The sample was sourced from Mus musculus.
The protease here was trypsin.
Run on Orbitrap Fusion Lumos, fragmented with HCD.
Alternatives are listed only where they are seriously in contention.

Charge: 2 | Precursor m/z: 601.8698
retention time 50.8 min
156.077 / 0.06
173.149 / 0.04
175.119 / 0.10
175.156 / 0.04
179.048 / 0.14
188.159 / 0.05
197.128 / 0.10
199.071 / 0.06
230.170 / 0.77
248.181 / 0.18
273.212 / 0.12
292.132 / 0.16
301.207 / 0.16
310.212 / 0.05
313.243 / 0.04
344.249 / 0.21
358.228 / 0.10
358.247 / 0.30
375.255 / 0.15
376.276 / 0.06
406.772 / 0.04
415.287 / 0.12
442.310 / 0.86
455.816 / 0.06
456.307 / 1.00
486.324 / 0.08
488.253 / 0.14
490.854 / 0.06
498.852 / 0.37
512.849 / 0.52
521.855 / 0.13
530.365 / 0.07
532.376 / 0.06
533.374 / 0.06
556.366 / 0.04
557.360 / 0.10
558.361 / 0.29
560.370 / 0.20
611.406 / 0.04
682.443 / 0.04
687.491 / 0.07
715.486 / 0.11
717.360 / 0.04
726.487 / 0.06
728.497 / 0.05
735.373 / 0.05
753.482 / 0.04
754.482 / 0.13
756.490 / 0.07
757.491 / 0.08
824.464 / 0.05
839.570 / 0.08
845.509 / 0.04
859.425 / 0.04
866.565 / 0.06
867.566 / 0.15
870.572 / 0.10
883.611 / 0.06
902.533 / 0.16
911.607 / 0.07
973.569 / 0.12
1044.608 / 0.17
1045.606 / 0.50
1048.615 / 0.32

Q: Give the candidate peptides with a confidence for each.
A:
1. (+229.16)-AGK(+229.16)PVIC(+57.02), confident, 98%

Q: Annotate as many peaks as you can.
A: [(179.048, "y1"), (230.170, "cleaved tag"), (273.212, "a1"), (292.132, "y2"), (301.207, "b1"), (310.212, "int PVI"), (358.228, "b2"), (406.772, "b4++"), (456.307, "b5++"), (488.253, "y4"), (512.849, "b6++"), (611.406, "int GK(+229.16)PV"), (687.491, "a3"), (715.486, "b3"), (845.509, "y5"), (883.611, "a5"), (902.533, "y6"), (911.607, "b5")]

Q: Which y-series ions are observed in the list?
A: y1, y2, y4, y5 and y6.

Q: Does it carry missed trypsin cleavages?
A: No missed cleavages.